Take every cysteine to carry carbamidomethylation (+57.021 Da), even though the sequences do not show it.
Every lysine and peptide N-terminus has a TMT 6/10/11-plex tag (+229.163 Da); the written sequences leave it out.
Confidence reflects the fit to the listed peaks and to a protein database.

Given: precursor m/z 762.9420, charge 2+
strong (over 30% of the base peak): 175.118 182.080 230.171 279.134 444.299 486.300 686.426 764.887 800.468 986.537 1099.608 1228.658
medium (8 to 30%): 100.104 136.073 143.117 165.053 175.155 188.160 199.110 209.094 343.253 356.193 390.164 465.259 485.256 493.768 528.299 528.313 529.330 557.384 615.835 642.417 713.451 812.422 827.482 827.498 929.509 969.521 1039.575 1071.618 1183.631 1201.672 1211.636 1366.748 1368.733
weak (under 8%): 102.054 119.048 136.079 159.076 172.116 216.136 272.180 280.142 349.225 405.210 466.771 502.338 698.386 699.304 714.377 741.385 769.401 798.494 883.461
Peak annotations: 175.12 [y1] | 230.17 [cleaved tag] | 343.25 [b1] | 356.19 [y3-NH3] | 486.30 [y4] | 529.33 [b2] | 642.42 [b3] | 698.39 [y6] | 713.45 [b4] | 812.42 [y7] | 827.50 [b5] | 883.46 [y8] | 1039.58 [b7]
Best candidate: IWIANPDLPTR, probability 99%
Chemical formula: C68[13C]4H114N17[15N]O18; Intensity explained: 24%; Bonds covered: 7 of 10; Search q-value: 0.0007; Measured neutral mass: 1523.869 Da; Order not fixed by the main ion series: P6-D7, L8-T10

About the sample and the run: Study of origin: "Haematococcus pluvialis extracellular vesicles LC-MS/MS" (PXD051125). Conditions of this sample: organism: Haematococcus pluvialis; material: extracellular vesicles from culture medium; treatment: high light (350 µmol/m2/s) and sodium acetate (45 mM) stress; extract: exosome protein extraction kit, tryptic peptides; method: TMT labelling, HPLC fractionation, LC-MS/MS. Peptides were generated by digestion with trypsin.